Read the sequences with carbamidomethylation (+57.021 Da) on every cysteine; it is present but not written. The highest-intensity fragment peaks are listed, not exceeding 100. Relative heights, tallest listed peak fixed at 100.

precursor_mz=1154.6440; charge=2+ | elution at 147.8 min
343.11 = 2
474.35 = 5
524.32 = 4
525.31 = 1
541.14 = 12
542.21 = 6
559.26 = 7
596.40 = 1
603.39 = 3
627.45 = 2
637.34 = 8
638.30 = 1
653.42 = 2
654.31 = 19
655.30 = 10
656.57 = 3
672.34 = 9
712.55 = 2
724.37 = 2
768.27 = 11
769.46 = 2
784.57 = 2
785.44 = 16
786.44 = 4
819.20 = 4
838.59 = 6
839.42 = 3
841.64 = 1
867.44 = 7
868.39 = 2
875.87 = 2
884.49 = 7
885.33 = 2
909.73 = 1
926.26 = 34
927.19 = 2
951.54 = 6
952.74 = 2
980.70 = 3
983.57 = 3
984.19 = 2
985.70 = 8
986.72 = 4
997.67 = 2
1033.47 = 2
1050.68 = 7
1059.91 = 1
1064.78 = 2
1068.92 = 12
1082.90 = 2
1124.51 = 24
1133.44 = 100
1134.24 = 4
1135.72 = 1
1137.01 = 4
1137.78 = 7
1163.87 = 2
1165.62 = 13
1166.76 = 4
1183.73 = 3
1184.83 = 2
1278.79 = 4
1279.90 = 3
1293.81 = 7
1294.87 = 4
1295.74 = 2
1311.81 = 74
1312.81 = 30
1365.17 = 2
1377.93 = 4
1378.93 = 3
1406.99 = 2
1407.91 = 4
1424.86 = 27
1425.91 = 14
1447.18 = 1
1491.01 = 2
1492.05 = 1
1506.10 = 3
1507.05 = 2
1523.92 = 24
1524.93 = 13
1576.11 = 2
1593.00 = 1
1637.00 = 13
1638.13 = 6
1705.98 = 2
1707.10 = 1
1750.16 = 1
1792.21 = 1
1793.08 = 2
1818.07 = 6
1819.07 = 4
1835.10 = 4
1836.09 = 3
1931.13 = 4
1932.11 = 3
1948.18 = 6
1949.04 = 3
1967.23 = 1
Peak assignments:
mz,ion
474.35,y4
603.39,y5 +E
985.70,y8 +RIL
1311.81,y11 +PND
656.57,y11(2+)
1424.86,y12 +I
1523.92,y13 +V
1637.00,y14 +I
819.20,y14(2+)
926.26,y16(2+) +TL
983.57,y17(2+) +D
1068.92,y19(2+) +AV
343.11,b3 +(+43.01)-EAV
559.26,b5 +DT
672.34,b6 +L
785.44,b7 +I
884.49,b8 +V
1705.98,b15
1835.10,b16 +E
1293.81,y11-18
1407.91,y12-17
541.14,b5-18
654.31,b6-18
1818.07,b16-17
1931.13,b17-17
655.30,b6-18 iso1
786.44,b7 iso1
885.33,b8 iso1
986.72,y8 iso1
1294.87,y11-18 iso1
1312.81,y11 iso1
1425.91,y12 iso1
1524.93,y13 iso1
1638.13,y14 iso1
1707.10,b15 iso1
1819.07,b16-17 iso1
1836.09,b16 iso1
1932.11,b17-17 iso1
Potential peptides:
1. (+43.01)-EAVDTLIVIPNDRILEIVDK (confidence 0.90)
Mods: carbamylation on the N-terminus | Formula: C102H174N26O34 | Monoisotopic mass: 2307.2686 Da | Precursor error: +2.1 ppm | Share of listed intensity explained: 57% | Bonds covered: 11 of 19 | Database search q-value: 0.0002 | Protein match: Cell division protein FtsZ (ftsZ, P17865) | Residues: 156-175 | Observed mass: 2307.273 Da

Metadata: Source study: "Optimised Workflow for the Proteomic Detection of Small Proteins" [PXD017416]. Sample from Bacillus subtilis subsp. subtilis str. 168. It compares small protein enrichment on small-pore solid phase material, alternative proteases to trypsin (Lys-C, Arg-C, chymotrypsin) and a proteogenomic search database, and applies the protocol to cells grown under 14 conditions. Sample details: strain: 168 trp+; material: cells; extract: Lys-C digest; method: LTQ Orbitrap Elite, CID. The peptides come from proteins digested with trypsin. Spectra were acquired by CID fragmentation. Fragments were measured at unit resolution, so match them within 0.5 m/z.